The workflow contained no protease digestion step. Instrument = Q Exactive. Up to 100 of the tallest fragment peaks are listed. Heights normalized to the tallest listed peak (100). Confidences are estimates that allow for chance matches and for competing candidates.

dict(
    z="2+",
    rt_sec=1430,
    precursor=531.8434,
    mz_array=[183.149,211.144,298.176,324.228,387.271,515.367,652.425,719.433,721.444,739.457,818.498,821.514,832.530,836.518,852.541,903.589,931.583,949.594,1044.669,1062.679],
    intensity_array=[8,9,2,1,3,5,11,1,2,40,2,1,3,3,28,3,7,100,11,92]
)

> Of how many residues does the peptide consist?
Peptide length = 9 residues.

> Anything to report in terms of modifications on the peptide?
No, nothing to report.

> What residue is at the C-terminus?
Leucine or isoleucine [L/I].

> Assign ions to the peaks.
y3 +RVL at 387.27 | y4 +K at 515.37 | y5 +H at 652.43 | y6 +S at 739.46 | y7 +I at 852.54 | y8 +P at 949.59 | b2 +LP at 211.14 | b3 +I at 324.23 | b8 at 931.58 | y6-18 at 721.44 | a2 at 183.15 | a8 at 903.59 | p at 1062.68 | int. PIS at 298.18 | int. PISHKR at 719.43

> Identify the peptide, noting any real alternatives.
LPISHKRVL, probability 0.99

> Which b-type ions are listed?
b2, b3 and b8.